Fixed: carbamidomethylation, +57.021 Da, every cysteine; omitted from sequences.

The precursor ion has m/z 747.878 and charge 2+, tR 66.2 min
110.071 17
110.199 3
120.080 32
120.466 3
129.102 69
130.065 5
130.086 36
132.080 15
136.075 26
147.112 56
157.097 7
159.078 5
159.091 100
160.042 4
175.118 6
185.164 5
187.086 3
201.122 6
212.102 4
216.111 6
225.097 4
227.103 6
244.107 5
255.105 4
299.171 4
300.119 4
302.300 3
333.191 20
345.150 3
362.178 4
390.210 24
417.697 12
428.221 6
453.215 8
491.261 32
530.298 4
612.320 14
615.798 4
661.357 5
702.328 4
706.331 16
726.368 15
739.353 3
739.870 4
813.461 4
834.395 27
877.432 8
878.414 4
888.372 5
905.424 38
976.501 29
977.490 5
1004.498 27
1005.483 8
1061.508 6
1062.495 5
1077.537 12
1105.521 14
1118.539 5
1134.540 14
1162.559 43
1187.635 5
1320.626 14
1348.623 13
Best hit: [+43.0058]-IDRFMQAVTGWK, probability 0.75 or none of these, probability 0.25
Neutral mass: 1493.741 Da
What each peak is:
y(1): 147.11
y(2): 333.19
y(3): 390.21
y(4): 491.26
y(6): 661.36
y(10)^2+: 612.32
b(1): 157.10
b(3): 428.22
b(5): 706.33
b(6): 834.40
b(6)^2+: 417.70
b(7): 905.42
b(7)^2+: 453.22
b(8): 1004.50
b(9): 1105.52
b(10): 1162.56
b(11): 1348.62
y(1)-17: 130.09
y(11)-18: 1320.63
a(1): 129.10
a(7): 877.43
a(8): 976.50
a(9): 1077.54
precursor-17^2+: 739.35
internal VT: 201.12
internal GW-28: 216.11
internal GW: 244.11
internal QAV: 299.17
imm(F): 120.08
imm(W): 159.09

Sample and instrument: The analysed material came from Homo sapiens. The sample: material: urine; time: within 72 hours of birth; extract: MStern Blotting tryptic digest. Proteins were proteolysed with trypsin. Peptides were fragmented with HCD and the spectra were recorded on Q Exactive.